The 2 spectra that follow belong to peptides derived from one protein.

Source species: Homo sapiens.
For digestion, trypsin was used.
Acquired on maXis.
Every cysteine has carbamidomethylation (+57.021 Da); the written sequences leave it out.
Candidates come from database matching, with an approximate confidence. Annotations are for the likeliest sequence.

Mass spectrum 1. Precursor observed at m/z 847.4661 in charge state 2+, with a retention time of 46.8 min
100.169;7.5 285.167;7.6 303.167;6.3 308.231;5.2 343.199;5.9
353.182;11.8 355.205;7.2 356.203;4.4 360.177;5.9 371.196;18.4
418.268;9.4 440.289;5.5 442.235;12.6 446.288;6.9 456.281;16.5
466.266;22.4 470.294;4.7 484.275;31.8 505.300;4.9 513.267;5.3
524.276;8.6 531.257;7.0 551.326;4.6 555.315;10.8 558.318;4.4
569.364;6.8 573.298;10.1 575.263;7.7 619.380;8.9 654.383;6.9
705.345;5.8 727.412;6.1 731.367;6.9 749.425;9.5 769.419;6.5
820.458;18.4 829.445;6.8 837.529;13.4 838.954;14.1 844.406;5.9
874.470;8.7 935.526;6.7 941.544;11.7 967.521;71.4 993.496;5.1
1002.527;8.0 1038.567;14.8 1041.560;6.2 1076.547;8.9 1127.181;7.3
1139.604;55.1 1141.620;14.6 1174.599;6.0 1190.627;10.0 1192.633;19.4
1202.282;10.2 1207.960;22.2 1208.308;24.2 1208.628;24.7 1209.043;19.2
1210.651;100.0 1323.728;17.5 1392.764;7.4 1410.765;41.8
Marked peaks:
418.268 → y4
505.300 → y5
749.425 → y7
820.458 → y8
967.521 → y9
1038.567 → y10
1139.604 → y11
1210.651 → y12
1323.728 → y13
1410.765 → y14
371.196 → b4
484.275 → b5
555.315 → b6
727.412 → b8
874.470 → b9
1076.547 → b11
1192.633 → y12-H2O
1392.764 → y14-H2O
353.182 → b4-H2O
466.266 → b5-H2O
343.199 → a4
456.281 → a5
838.954 → precursor-NH3²⁺
Top hit: SPVSIATAFAMLSLGTK
Estimated confidence: near certain, 99%

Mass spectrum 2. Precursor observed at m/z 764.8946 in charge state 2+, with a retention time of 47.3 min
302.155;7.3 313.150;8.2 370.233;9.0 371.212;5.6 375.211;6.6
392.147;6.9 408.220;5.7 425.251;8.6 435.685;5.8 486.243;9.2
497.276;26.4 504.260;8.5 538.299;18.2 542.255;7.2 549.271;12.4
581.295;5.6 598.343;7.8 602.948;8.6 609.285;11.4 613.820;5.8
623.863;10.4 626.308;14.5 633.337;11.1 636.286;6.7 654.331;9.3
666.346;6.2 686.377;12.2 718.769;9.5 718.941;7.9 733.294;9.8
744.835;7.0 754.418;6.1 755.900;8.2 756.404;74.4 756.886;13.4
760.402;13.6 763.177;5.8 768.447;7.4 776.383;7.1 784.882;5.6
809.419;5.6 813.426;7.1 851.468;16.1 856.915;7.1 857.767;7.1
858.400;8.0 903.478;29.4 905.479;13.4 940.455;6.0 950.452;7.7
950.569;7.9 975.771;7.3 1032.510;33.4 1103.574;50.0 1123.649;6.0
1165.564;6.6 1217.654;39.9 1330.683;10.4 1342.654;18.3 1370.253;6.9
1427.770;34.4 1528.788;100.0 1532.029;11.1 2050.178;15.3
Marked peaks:
538.299 → y4
756.404 → y6
903.478 → y7
1032.510 → y8
1103.574 → y9
1330.683 → y11
313.150 → b3
497.276 → b5
626.308 → b6
408.220 → b4-H2O
609.285 → b6-NH3
755.900 → precursor-H2O²⁺
1528.788 → precursor
Top hit: TPNLAEFAFSLYR
Estimated confidence: near certain, 99%

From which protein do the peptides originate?
Alpha-1-antitrypsin (SERPINA1, P01009).

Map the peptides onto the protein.
TPNLAEFAFSLYR (51-63), SPVSIATAFAMLSLGTK (77-93).

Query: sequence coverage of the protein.
They cover 7% of the protein, 30 of its 418 residues.